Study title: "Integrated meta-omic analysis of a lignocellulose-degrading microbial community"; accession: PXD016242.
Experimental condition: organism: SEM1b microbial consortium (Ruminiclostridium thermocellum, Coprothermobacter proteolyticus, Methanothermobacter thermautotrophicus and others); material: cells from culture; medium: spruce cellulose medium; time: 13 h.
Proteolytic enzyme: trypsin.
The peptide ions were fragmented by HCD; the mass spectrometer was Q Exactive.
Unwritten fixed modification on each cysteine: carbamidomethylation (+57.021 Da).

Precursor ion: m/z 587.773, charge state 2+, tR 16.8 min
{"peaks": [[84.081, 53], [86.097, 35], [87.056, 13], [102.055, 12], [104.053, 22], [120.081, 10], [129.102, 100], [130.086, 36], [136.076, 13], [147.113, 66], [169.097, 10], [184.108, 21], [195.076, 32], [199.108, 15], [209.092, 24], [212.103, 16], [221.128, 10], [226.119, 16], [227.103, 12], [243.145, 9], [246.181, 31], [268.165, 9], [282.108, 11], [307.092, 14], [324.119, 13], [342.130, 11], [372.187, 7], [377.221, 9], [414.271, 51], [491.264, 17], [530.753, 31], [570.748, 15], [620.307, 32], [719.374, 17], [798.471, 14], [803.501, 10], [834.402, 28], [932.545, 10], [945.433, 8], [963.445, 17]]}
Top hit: NPEDVENMVK (prob. 0.99)
Modifications: none | Molecular formula: C48H79N13O19S | Matched intensity: 72% | Cleavages seen: 9 of 9 | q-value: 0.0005 | Source protein: 3-oxoacyl-[acyl-carrier-protein] reductase (Cthe_0934, A3DDY9) | Location: 66-75 | Taxon: Acetivibrio thermocellus | Observed mass: 1173.531 Da | Residues whose order the peaks leave open: none
Identified fragments:
| m/z | ion |
|---|---|
| 84.081 | imm K-17 |
| 87.056 | a1 |
| 102.055 | imm E |
| 104.053 | imm M |
| 129.102 | y1-18 |
| 130.086 | y1-17 |
| 147.113 | y1 |
| 184.108 | a2 |
| 195.076 | b2-17 |
| 199.108 | internal PE-28 |
| 209.092 | internal PE-18 |
| 212.103 | b2 |
| 227.103 | internal PE |
| 246.181 | y2 |
| 324.119 | b3-17 |
| 342.130 | internal PED |
| 377.221 | y3 |
| 491.264 | y4 |
| 530.753 | y9^2 |
| 620.307 | y5 |
| 719.374 | y6 |
| 834.402 | y7 |
| 945.433 | y8-18 |
| 963.445 | y8 |